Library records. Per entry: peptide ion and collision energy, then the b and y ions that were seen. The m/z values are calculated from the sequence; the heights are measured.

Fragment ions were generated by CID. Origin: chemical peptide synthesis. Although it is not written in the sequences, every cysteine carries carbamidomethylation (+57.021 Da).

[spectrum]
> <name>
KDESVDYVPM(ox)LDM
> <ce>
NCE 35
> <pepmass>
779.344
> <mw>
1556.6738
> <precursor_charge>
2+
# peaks
244.129,2 b2
265.085,1 y2
373.172,1 b3
378.169,1 y3
419.185,1 b7²⁺
460.204,1 b4
468.719,1 b8²⁺
517.245,1 b9²⁺
525.205,1 y4
559.272,14 b5
590.763,1 b10²⁺
622.258,89 y5
647.305,6 b11²⁺
674.299,4 b6
704.819,11 b12²⁺
721.326,17 y6
837.362,23 b7
884.389,4 y7
936.431,100 b8
999.416,5 y8
1033.484,1 b9
1098.485,1 y9
1180.519,4 b10
1185.517,1 y10
1293.603,4 b11
1314.559,1 y11
1408.630,1 b12
1429.586,1 y12

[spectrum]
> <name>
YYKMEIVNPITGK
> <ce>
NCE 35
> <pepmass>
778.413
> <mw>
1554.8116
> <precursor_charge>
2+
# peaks
305.182,10 y3
315.184,1 y6²⁺
327.134,6 b2
414.702,1 b6²⁺
418.266,2 y4
421.261,1 y8²⁺
455.229,8 b3
464.236,1 b7²⁺
515.319,27 y5
521.257,1 b8²⁺
551.302,2 y10²⁺
569.784,4 b9²⁺
586.269,36 b4
615.350,100 y11²⁺
626.326,4 b10²⁺
629.362,48 y6
676.850,2 b11²⁺
696.881,10 y12²⁺
705.360,3 b12²⁺
715.312,26 b5
728.430,49 y7
828.396,28 b6
841.514,44 y8
927.464,35 b7
970.557,71 y9
1041.507,16 b8
1101.597,91 y10
1138.560,1 b9
1229.692,12 y11
1251.644,14 b10
1352.692,9 b11
1392.755,1 y12
1409.713,2 b12

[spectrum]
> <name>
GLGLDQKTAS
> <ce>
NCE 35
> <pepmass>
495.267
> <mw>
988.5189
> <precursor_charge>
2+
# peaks
171.113,12 b2
177.087,4 y2
228.134,17 b3
267.648,1 y5²⁺
278.135,3 y3
341.218,24 b4
356.703,1 b7²⁺
381.703,1 y7²⁺
406.230,13 y4
407.227,11 b8²⁺
442.745,100 b9²⁺
456.245,22 b5
466.756,2 y9²⁺
534.288,24 y5
584.304,8 b6
649.315,75 y6
712.399,13 b7
762.399,8 y7
813.446,29 b8
819.421,49 y8
884.484,40 b9
932.505,1 y9

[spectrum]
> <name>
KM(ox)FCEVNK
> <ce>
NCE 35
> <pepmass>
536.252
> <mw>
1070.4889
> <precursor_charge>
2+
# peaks
245.137,1 y4²⁺
261.156,22 y2
276.138,7 b2
292.122,1 b4²⁺
325.152,4 y5²⁺
356.643,2 b5²⁺
360.224,18 y3
398.687,3 y6²⁺
406.177,4 b6²⁺
423.206,5 b3
463.199,6 b7²⁺
472.204,18 y7²⁺
489.267,10 y4
583.237,4 b4
649.297,15 y5
712.279,23 b5
796.366,61 y6
811.348,39 b6
925.391,26 b7
943.401,100 y7

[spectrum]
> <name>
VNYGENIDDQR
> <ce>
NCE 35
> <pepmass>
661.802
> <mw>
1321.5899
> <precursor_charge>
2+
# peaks
214.119,18 b2
303.178,45 y2
377.182,20 b3
418.204,20 y3
434.203,8 b4
445.204,2 y7²⁺
533.231,98 y4
555.247,97 y9²⁺
563.246,18 b5
612.268,29 y10²⁺
646.315,28 y5
677.289,4 b6
760.358,63 y6
790.373,30 b7
889.401,26 y7
905.400,14 b8
946.422,100 y8
1020.427,31 b9
1109.486,84 y9
1148.485,7 b10
1223.529,1 y10

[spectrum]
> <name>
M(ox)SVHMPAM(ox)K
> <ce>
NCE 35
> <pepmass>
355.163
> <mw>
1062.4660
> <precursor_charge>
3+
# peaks
147.113,1 y1
183.096,1 y3²⁺
231.623,7 y4²⁺
235.075,1 b2
236.105,1 b4²⁺
294.148,3 y2
297.143,7 y5²⁺
301.625,5 b5²⁺
334.143,100 b3
365.185,3 y3
365.672,3 y6²⁺
385.670,1 b7²⁺
415.207,5 y7²⁺
458.723,9 y8²⁺
459.188,9 b8²⁺
462.238,20 y4
471.202,7 b4
593.279,1 y5
602.242,1 b5
699.295,1 b6
730.337,1 y6
770.332,1 b7

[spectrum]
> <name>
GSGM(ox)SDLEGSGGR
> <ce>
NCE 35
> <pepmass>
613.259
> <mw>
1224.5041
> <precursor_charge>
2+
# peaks
175.119,1 y1
202.082,1 b3
232.140,3 y2
289.162,21 y3
338.175,1 y7²⁺
349.118,13 b4
376.194,18 y4
433.215,100 y5
436.150,4 b5
439.204,1 y9²⁺
512.722,14 y10²⁺
541.233,46 y11²⁺
551.177,14 b6
562.258,69 y6
584.749,10 y12²⁺
664.261,20 b7
675.342,41 y7
790.369,33 y8
793.303,27 b8
850.325,6 b9
877.401,60 y9
937.357,8 b10
994.378,3 b11
1024.436,3 y10
1051.400,2 b12
1081.458,2 y11

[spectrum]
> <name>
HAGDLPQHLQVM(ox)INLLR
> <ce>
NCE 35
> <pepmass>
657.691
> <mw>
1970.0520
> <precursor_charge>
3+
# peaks
191.079,1 b4²⁺
201.147,1 y3²⁺
209.103,18 b2
258.169,2 y4²⁺
266.125,2 b3
288.203,3 y2
296.148,2 b6²⁺
360.177,4 b7²⁺
381.152,19 b4
388.228,2 y6²⁺
401.287,5 y3
428.707,30 b8²⁺
485.249,20 b9²⁺
494.236,33 b5
515.330,9 y4
549.278,27 b10²⁺
558.334,10 y9²⁺
591.289,8 b6
598.812,20 b11²⁺
626.863,14 y10²⁺
628.414,17 y5
672.330,5 b12²⁺
719.347,23 b7
728.872,4 b13²⁺
739.419,25 y12²⁺
775.449,19 y6
785.893,3 b14²⁺
795.961,60 y13²⁺
842.435,12 b15²⁺
853.475,7 y14²⁺
856.406,13 b8
874.518,27 y7
881.985,100 y15²⁺
898.977,5 b16²⁺
917.504,53 y16²⁺
969.490,4 b9
1002.576,35 y8
1097.549,1 b10
1115.661,10 y9
1196.617,1 b11
1252.719,3 y10
1477.831,1 y12

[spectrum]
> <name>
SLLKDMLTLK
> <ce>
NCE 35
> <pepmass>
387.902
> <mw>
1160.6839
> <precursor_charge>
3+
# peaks
147.113,4 y1
181.126,4 y3²⁺
201.123,100 b2
221.655,1 b4²⁺
237.668,6 y4²⁺
260.197,6 y2
279.168,2 b5²⁺
303.188,2 y5²⁺
314.207,5 b3
344.689,9 b6²⁺
360.702,4 y6²⁺
361.245,78 y3
401.231,13 b7²⁺
424.749,14 y7²⁺
442.302,2 b4
451.754,4 b8²⁺
474.329,22 y4
508.296,1 b9²⁺
537.833,18 y9²⁺
557.329,5 b5
605.369,2 y5
688.370,28 b6
720.396,12 y6
801.454,3 b7
848.491,1 y7
902.502,1 b8

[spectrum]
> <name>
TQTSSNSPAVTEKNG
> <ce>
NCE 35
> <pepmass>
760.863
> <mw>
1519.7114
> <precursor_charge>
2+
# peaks
230.114,9 b2
318.177,11 y3
331.161,3 b3
408.217,1 y8²⁺
418.193,1 b4
447.220,15 y4
451.733,1 y9²⁺
505.225,2 b5
548.267,100 y5
552.270,2 y11²⁺
595.786,3 y12²⁺
619.268,7 b6
646.310,27 y13²⁺
647.336,21 y6
666.326,2 b13²⁺
706.300,12 b7
718.373,3 y7
723.347,19 b14²⁺
803.353,1 b8
815.426,34 y8
874.390,6 b9
902.458,23 y9
973.458,42 b10
1016.501,15 y10
1074.506,14 b11
1103.533,17 y11
1190.565,16 y12
1203.549,13 b12
1291.612,50 y13
1331.644,3 b13